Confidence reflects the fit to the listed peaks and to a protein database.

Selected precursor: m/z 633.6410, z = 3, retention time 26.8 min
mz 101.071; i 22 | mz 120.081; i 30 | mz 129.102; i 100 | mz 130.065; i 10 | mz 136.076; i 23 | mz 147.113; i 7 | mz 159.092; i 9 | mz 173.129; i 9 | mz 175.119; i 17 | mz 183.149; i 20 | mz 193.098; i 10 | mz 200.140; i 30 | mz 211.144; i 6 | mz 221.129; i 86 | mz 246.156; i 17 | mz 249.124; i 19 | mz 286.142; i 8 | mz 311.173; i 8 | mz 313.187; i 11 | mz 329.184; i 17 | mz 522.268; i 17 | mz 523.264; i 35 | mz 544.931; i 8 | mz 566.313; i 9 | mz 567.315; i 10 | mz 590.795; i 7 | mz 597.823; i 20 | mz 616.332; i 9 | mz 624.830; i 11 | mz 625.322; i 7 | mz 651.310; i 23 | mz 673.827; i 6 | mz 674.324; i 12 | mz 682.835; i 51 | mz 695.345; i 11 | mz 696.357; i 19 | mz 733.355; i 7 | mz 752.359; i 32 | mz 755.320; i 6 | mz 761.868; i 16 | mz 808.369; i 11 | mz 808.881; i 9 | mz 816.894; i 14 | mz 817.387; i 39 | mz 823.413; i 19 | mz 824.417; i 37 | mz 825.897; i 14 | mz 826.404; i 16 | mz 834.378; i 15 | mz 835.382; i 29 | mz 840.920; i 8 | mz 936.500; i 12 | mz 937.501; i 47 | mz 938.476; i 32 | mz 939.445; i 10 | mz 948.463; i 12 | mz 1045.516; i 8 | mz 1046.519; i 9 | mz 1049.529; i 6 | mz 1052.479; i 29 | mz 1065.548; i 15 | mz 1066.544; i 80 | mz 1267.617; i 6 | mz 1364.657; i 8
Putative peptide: TFQGTPSKNWTEFEAR (prob. 99%)
Mods: none
Molecular formula: C85H123N23O27
Calculated monoisotopic mass: 1897.8959 Da
Explained intensity: 41%
Cleavages seen: 12 of 15
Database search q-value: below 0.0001
Protein match: Tetratricopeptide TPR_1 repeat-containing protein (Celly_2492, F0RI28)
Residues: 452-467
Residues the ladder does not order: T1-F2, N9-W10, F13-E14
Assigned peaks:
mz 101.071; i 22; label imm. Q | mz 120.081; i 30; label imm. F | mz 129.102; i 100; label n/a | mz 130.065; i 10; label n/a | mz 136.076; i 23; label n/a | mz 147.113; i 7; label n/a | mz 159.092; i 9; label imm. W | mz 173.129; i 9; label n/a | mz 175.119; i 17; label y1+ | mz 183.149; i 20; label n/a | mz 193.098; i 10; label n/a | mz 200.140; i 30; label n/a | mz 211.144; i 6; label n/a | mz 221.129; i 86; label a2+ | mz 246.156; i 17; label y2+ | mz 249.124; i 19; label b2+ | mz 286.142; i 8; label internal TPS | mz 311.173; i 8; label n/a | mz 313.187; i 11; label internal PSK | mz 329.184; i 17; label n/a | mz 522.268; i 17; label y4+ | mz 523.264; i 35; label n/a | mz 544.931; i 8; label n/a | mz 566.313; i 9; label n/a | mz 567.315; i 10; label n/a | mz 590.795; i 7; label y9++ | mz 597.823; i 20; label n/a | mz 616.332; i 9; label n/a | mz 624.830; i 11; label n/a | mz 625.322; i 7; label n/a | mz 651.310; i 23; label y5+ | mz 673.827; i 6; label y11-H2O++ | mz 674.324; i 12; label y11-NH3++ | mz 682.835; i 51; label y11++ | mz 695.345; i 11; label n/a | mz 696.357; i 19; label n/a | mz 733.355; i 7; label y12++ | mz 752.359; i 32; label y6+ | mz 755.320; i 6; label n/a | mz 761.868; i 16; label y13++ | mz 808.369; i 11; label n/a | mz 808.881; i 9; label n/a | mz 816.894; i 14; label y14-H2O++ | mz 817.387; i 39; label y14-NH3++ | mz 823.413; i 19; label n/a | mz 824.417; i 37; label n/a | mz 825.897; i 14; label y14++ | mz 826.404; i 16; label y14++ 13C | mz 834.378; i 15; label n/a | mz 835.382; i 29; label n/a | mz 840.920; i 8; label n/a | mz 936.500; i 12; label n/a | mz 937.501; i 47; label n/a | mz 938.476; i 32; label n/a | mz 939.445; i 10; label n/a | mz 948.463; i 12; label n/a | mz 1045.516; i 8; label n/a | mz 1046.519; i 9; label n/a | mz 1049.529; i 6; label n/a | mz 1052.479; i 29; label y8+ | mz 1065.548; i 15; label n/a | mz 1066.544; i 80; label n/a | mz 1267.617; i 6; label y10+ | mz 1364.657; i 8; label y11+
Looks chimeric with: AKELQEFIMR (2+, m/z 632.84): 200.140 is b2+ | 329.184 is b3+ | 566.313 is y4+ | 823.413 is y6+ | 936.500 is y7+ | 1065.548 is y8+

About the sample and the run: Species in the dataset: Cellulophaga lytica and Pseudosulfitobacter pseudonitzschiae. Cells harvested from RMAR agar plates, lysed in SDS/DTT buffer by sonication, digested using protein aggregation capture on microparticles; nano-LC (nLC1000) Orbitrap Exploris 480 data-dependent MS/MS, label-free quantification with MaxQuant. The sample was digested using trypsin. Spectra were recorded on Orbitrap Exploris 480 using HCD fragmentation.